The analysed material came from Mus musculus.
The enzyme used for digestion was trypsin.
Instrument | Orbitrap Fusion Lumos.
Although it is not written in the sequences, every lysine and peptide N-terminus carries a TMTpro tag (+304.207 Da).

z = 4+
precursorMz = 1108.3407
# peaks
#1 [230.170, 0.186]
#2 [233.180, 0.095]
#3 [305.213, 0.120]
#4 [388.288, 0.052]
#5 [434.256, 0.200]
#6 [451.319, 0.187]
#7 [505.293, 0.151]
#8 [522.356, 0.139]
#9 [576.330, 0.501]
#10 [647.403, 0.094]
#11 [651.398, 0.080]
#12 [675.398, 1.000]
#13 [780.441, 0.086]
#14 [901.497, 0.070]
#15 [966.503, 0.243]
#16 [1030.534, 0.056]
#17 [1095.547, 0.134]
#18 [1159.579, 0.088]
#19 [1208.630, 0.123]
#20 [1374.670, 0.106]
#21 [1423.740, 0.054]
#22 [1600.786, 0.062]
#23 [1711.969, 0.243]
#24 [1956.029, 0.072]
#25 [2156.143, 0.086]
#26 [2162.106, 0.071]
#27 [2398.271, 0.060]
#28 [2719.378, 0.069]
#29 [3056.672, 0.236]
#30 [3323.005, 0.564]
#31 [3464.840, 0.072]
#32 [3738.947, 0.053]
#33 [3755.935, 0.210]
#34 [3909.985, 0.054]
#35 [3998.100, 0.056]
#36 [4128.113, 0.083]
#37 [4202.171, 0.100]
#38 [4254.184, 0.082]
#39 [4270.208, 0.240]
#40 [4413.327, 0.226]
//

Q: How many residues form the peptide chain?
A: It contains 30 residues.

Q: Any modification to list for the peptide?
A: None.

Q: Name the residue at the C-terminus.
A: Lysine (K)

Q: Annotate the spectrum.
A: 451.319 = y1 +K | 522.356 = y2 +A | 651.398 = y3 +E | 780.441 = y4 +E | 966.503 = y6 +GE | 1095.547 = y7 +E | 1208.630 = y8 +L | 1711.969 = y10 +AK | 1956.029 = y12 +ED | 2156.143 = y14 +SI | 2398.271 = y16 +EI | 3056.672 = y19 +PEK | 3755.935 = y26 | 434.256 = b1 +E | 505.293 = b2 +A | 576.330 = b3 +A | 675.398 = b4 +V | 901.497 = b6 +PE | 1030.534 = b7 +E | 1159.579 = b8 +E | 1374.670 = b11 +GGT | 2162.106 = b15 | 2719.378 = b20 | 3464.840 = b24 | 3738.947 = y26-NH3 | 647.403 = a4 | 305.213 = whole tag

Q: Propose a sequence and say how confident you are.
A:
1) EAAVPEEEGGTPEKEISIEDAKLEGEEEAK | very strong

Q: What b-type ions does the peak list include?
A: b1, b2, b3, b4, b6, b7, b8, b11, b15, b20 and b24.